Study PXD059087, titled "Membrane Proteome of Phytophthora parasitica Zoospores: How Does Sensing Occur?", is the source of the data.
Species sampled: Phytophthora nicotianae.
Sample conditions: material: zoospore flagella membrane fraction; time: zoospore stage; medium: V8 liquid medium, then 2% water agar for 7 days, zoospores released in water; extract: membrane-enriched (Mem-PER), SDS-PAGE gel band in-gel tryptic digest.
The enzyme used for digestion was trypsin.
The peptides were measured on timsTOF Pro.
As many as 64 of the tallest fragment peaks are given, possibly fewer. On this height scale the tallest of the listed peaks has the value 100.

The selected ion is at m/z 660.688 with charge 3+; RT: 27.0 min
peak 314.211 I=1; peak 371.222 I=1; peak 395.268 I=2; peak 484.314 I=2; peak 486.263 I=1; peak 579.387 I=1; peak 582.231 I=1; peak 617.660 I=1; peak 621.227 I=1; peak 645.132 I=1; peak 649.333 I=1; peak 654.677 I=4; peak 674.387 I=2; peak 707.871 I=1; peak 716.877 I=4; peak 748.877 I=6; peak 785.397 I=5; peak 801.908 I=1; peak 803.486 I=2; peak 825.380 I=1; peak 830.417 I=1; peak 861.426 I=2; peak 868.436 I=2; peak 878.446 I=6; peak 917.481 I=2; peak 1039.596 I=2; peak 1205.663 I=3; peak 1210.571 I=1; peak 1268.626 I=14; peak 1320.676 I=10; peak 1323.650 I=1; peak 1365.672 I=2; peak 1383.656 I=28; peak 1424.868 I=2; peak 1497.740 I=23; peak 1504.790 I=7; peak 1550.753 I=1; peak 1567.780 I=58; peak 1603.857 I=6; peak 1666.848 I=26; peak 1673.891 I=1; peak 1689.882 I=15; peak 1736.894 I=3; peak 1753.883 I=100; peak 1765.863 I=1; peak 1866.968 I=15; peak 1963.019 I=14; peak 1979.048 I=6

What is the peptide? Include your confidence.
LLSVAIN[Deamidated]GM[Oxidation]FDKEELKR 0.98

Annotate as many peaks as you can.
- 1753.883: y15
- 1567.780: y13
- 1383.656: y11
- 1666.848: y14
- 1689.882: y15-CH4SO
- 1866.968: y16
- 1268.626: y10
- 748.877: y12²⁺
- 716.877: y12-CH4SO²⁺
- 868.436: y15-H2O²⁺
- 484.314: b5
- 395.268: b4-H2O
- 674.387: y5
- 1550.753: y13-NH3
- 314.211: b3
- 579.387: b6-H2O
- 830.417: b15-H2O²⁺